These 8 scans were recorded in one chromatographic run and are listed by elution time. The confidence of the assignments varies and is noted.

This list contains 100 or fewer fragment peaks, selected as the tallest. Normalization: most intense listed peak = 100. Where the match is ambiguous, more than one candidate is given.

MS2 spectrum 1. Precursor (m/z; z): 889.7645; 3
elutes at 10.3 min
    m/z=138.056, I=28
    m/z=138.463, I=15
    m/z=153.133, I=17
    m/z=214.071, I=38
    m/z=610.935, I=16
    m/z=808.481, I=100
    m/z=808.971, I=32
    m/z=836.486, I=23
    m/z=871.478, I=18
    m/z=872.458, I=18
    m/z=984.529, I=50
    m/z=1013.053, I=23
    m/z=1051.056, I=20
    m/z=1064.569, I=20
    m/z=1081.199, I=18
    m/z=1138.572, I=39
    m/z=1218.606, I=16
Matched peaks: -
Proposed sequence: no peptide assigned

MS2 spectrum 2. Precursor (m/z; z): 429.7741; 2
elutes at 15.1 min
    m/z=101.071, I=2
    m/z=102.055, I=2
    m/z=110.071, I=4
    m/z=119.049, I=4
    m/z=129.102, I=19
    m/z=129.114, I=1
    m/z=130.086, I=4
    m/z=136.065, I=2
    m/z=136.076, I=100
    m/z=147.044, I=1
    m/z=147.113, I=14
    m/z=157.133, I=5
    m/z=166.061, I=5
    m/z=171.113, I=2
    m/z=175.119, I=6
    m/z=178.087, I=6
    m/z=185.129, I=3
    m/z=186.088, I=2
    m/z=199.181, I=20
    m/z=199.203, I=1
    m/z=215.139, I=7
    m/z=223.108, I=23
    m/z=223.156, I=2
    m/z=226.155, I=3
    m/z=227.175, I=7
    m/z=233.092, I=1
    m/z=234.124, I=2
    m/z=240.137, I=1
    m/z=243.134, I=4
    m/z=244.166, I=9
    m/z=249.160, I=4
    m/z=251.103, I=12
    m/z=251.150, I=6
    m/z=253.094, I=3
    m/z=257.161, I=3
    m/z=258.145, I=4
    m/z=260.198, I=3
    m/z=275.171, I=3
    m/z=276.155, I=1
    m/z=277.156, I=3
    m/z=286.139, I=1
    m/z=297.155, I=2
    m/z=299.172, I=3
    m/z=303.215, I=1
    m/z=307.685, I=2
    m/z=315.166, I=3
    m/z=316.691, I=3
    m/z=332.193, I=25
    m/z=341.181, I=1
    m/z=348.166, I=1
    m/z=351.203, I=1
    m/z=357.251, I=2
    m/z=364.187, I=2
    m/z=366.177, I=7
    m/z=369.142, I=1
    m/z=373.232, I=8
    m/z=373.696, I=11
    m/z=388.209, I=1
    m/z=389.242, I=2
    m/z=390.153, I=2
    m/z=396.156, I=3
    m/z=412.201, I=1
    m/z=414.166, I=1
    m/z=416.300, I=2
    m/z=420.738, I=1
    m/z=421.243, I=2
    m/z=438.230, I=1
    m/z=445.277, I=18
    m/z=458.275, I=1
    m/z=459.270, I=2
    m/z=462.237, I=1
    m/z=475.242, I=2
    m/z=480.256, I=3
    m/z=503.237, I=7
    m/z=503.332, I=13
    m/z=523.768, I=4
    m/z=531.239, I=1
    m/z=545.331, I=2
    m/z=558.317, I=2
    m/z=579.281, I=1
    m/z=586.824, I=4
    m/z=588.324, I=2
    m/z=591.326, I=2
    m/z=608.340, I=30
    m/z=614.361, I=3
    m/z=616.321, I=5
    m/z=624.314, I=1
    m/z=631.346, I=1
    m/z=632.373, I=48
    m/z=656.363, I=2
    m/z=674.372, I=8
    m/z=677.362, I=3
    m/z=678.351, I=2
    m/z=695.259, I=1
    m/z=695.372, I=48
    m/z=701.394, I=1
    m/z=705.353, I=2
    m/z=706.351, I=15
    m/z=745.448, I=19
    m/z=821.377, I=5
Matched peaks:
175.119 y1 +R
303.215 y2 +K
416.300 y3 +L
503.332 y4 +S
632.373 y5 +E
316.691 y5²⁺
745.448 y6 +L
373.232 y6²⁺
227.175 b2 +LL
614.361 y5-H2O
307.685 y5-H2O²⁺
199.181 a2
102.055 immonium E
129.114 immonium R
Proposed sequence: LLESLKR
Estimated probability: 90%
Also possible: none
Error: +0.2 ppm
Likely also present: YSYIGQK, charge 2, m/z 429.72; its peaks: y1 147.113, b2 251.103, y2 275.171, y3 332.193, b3 414.166, y4 445.277, y5 608.340, y6 695.372

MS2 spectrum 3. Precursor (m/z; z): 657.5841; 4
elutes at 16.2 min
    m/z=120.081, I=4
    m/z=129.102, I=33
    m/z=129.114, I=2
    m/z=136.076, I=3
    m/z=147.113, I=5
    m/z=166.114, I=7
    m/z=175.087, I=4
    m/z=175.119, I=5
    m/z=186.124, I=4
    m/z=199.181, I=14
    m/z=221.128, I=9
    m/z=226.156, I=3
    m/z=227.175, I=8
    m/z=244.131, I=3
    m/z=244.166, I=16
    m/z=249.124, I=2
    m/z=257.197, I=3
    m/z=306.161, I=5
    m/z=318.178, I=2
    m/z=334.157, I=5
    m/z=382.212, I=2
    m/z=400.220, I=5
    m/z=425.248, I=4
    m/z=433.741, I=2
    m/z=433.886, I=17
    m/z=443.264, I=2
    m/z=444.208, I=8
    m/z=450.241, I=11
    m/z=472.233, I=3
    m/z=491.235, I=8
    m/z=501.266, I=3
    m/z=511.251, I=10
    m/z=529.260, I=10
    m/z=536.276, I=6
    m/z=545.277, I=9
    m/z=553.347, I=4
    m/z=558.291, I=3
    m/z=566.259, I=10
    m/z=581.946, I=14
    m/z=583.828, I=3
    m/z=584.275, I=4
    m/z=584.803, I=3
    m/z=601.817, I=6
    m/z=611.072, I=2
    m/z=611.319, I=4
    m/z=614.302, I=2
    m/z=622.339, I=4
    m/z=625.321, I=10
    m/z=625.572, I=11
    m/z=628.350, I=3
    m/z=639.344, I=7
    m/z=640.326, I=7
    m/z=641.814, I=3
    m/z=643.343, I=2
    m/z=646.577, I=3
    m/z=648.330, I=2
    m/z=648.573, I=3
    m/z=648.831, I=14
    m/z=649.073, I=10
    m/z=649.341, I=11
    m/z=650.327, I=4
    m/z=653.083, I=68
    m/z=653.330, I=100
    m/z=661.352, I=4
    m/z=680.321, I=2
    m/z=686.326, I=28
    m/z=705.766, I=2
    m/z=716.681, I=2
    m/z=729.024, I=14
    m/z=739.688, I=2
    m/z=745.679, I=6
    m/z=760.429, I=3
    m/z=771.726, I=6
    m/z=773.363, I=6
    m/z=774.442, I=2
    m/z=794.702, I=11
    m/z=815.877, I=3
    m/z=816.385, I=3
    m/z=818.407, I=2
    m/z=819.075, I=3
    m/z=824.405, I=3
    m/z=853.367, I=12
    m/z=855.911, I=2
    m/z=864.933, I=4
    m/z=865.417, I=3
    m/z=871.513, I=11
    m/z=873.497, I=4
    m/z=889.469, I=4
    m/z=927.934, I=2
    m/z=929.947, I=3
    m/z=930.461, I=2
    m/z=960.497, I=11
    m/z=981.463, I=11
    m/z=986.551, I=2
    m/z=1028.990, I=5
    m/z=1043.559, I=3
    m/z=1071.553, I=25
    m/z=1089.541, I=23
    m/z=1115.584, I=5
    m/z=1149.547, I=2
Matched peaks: -
Proposed sequence: no reliable match

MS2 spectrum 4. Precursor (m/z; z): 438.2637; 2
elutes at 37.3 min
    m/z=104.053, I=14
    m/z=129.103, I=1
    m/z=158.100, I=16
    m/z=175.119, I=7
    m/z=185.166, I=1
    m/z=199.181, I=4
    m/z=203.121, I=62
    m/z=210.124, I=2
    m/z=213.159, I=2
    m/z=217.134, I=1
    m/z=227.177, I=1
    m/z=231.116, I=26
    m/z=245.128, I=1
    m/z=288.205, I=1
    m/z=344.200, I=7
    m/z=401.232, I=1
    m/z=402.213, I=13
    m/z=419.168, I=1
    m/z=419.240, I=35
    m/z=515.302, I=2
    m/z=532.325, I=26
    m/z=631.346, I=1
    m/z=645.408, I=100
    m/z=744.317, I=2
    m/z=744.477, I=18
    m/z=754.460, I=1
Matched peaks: -
Proposed sequence: not identified

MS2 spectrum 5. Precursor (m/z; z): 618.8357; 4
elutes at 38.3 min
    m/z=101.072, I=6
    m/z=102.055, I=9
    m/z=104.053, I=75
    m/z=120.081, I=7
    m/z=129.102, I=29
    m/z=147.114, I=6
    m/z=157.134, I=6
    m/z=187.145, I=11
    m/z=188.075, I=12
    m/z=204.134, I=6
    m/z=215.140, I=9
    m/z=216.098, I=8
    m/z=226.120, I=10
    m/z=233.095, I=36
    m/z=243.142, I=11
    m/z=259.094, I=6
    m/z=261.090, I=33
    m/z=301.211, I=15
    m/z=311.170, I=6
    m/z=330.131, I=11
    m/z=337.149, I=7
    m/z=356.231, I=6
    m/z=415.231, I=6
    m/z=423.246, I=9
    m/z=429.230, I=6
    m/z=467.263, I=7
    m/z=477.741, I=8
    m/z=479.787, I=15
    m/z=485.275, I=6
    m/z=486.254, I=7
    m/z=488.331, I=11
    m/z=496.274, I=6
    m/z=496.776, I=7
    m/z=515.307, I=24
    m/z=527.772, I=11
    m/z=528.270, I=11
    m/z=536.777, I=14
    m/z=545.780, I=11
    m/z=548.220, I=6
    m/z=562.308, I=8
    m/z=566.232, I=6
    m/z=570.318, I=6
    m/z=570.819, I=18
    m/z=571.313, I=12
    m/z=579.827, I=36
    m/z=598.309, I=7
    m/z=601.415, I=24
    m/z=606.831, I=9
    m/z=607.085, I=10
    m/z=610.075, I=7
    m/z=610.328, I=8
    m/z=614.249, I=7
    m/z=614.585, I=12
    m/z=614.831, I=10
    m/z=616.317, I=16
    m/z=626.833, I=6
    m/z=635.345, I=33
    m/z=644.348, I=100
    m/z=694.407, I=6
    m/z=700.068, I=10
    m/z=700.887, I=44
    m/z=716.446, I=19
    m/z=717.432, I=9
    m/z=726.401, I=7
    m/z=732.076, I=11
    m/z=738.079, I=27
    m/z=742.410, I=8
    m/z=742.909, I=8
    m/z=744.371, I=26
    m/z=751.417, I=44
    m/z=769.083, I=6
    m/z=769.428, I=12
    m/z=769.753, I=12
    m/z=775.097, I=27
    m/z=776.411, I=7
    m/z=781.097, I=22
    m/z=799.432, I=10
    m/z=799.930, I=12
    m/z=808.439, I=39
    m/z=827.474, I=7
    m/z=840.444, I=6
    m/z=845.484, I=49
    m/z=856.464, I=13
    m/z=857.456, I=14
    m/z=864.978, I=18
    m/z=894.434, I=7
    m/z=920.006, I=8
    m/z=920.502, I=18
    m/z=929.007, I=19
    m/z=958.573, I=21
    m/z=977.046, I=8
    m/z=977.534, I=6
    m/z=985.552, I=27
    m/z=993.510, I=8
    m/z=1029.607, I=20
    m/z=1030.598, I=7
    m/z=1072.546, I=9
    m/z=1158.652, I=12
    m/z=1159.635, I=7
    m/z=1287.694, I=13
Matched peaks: -
Proposed sequence: unidentified

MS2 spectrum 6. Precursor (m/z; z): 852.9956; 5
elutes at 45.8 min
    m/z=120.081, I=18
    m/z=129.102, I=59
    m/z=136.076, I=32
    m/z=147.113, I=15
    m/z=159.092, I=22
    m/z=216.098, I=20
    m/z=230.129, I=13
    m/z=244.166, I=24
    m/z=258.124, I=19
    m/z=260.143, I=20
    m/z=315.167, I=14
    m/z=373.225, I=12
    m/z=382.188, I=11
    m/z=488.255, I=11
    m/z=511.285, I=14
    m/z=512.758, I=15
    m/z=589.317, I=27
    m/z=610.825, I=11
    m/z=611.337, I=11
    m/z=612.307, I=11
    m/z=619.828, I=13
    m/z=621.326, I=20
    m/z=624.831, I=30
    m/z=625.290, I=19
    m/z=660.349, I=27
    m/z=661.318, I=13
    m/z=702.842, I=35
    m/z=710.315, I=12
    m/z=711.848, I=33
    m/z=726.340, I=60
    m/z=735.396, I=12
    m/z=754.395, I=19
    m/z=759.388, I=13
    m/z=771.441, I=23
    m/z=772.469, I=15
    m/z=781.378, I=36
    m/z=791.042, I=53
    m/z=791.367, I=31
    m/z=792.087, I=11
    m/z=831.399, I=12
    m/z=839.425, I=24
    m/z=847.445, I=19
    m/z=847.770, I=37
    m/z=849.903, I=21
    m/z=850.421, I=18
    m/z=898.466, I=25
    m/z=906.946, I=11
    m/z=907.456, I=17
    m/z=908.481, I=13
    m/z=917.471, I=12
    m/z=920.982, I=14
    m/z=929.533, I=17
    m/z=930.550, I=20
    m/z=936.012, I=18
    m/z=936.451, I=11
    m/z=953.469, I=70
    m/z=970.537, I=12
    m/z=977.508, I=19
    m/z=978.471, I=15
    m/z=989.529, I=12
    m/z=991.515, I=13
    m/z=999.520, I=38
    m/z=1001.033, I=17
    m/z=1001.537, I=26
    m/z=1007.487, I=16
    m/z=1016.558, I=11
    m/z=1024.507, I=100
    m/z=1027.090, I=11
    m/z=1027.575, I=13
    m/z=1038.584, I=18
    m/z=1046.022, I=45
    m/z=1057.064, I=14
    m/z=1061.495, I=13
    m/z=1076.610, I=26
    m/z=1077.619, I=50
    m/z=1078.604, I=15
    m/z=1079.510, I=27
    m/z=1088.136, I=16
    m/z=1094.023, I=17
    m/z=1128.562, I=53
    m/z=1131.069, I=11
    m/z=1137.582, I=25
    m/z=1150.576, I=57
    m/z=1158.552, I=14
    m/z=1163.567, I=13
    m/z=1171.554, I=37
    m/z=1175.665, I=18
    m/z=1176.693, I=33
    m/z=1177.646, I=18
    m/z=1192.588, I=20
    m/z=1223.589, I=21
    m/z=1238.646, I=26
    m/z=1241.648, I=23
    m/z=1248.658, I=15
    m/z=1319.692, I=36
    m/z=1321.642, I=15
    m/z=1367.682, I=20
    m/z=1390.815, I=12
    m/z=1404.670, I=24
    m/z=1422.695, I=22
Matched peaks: -
Proposed sequence: unassigned

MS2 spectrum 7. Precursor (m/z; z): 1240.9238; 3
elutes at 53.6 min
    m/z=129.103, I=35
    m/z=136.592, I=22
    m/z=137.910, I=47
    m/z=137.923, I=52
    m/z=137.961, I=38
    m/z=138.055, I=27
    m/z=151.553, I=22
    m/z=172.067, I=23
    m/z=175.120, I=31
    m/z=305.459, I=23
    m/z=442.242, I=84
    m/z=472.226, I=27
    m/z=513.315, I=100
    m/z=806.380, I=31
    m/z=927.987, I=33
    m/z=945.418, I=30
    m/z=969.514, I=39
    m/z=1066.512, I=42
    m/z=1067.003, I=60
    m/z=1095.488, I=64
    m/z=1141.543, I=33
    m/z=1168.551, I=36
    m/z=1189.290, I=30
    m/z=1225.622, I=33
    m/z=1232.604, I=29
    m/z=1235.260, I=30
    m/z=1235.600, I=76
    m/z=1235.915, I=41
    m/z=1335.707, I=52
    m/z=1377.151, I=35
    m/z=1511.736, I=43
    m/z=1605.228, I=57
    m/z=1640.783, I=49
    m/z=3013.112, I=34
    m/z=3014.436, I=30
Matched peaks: -
Proposed sequence: unidentified

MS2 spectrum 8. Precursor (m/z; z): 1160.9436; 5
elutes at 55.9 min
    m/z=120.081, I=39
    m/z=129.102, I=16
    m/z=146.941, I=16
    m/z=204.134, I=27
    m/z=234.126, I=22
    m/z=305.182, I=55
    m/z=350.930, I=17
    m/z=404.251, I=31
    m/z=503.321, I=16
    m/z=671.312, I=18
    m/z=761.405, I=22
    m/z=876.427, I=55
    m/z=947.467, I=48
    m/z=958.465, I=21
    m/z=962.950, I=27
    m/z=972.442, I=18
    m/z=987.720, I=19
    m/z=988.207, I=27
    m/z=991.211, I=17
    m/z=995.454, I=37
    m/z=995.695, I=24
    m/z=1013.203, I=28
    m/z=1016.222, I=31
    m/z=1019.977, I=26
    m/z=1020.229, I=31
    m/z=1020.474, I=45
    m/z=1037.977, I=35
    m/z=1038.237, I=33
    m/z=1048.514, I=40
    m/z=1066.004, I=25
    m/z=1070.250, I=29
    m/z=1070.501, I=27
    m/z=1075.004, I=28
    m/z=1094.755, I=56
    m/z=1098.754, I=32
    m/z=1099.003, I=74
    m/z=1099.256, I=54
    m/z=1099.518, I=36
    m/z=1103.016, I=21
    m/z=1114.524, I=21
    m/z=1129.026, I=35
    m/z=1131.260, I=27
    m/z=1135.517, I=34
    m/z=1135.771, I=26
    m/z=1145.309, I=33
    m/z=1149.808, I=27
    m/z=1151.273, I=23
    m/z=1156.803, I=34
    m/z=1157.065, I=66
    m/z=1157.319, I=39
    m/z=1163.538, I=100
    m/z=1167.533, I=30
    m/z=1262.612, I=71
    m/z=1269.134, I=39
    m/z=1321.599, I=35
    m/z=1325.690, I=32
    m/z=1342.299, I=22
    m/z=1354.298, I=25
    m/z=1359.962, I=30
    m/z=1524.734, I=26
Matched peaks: -
Proposed sequence: not identified

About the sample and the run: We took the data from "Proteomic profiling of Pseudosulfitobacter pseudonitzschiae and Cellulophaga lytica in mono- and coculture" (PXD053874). The study covers Cellulophaga lytica and Pseudosulfitobacter pseudonitzschiae. Recorded for this sample: material: cells from agar colonies; medium: RMAR agar (1.2% agar). Proteins were subjected to digestion with trypsin. Fragmentation by HCD; spectra measured on Orbitrap Exploris 480.